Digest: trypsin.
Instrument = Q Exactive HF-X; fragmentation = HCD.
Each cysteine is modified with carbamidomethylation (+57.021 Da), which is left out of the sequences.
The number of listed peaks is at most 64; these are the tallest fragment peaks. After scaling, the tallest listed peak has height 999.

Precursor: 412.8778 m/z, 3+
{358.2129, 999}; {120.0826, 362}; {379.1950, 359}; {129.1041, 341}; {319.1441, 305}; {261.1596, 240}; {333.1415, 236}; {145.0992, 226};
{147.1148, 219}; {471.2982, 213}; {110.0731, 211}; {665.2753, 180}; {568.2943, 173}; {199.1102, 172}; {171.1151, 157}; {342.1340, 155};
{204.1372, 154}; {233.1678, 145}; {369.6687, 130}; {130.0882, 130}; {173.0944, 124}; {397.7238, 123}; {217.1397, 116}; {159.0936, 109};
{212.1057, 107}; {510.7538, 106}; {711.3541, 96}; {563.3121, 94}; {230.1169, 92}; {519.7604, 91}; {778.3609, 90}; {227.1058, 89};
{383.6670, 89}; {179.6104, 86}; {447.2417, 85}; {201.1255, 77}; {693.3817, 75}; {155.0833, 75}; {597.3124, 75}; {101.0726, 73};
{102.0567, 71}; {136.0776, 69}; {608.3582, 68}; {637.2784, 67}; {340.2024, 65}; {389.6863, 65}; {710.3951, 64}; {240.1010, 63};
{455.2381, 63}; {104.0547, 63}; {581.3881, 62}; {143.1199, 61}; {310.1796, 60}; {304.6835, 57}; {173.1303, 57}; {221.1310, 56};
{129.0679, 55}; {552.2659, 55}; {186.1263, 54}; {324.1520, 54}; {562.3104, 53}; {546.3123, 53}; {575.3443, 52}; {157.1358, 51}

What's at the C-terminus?
That is lysine (K).

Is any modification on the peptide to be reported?
None to report.

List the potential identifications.
#1 TPEDWHLPGGK, 99%

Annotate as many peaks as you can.
147.1148 [y_1]; 204.1372 [y_2]; 261.1596 [y_3]; 358.2129 [y_4]; 179.6104 [y_4^2]; 471.2982 [y_5]; 608.3582 [y_6]; 304.6835 [y_6^2]; 397.7238 [y_7^2]; 455.2381 [y_8^2]; 519.7604 [y_9^2]; 379.1950 [y_10^3]; 199.1102 [b_2]; 383.6670 [b_6^2]; 129.1041 [y_1-H2O]; 130.0882 [y_1-NH3]; 186.1263 [y_2-H2O]; 340.2024 [y_4-H2O]; 510.7538 [y_9-H2O^2]; 171.1151 [a_2]; 212.1057 [int(PGG)]; 342.1340 [int(PED)]; 552.2659 [int(DWHL)]; 665.2753 [int(PEDWH)]; 778.3609 [int(PEDWHL)]; 102.0567 [Imm-E]; 110.0731 [Imm-H]; 159.0936 [Imm-W]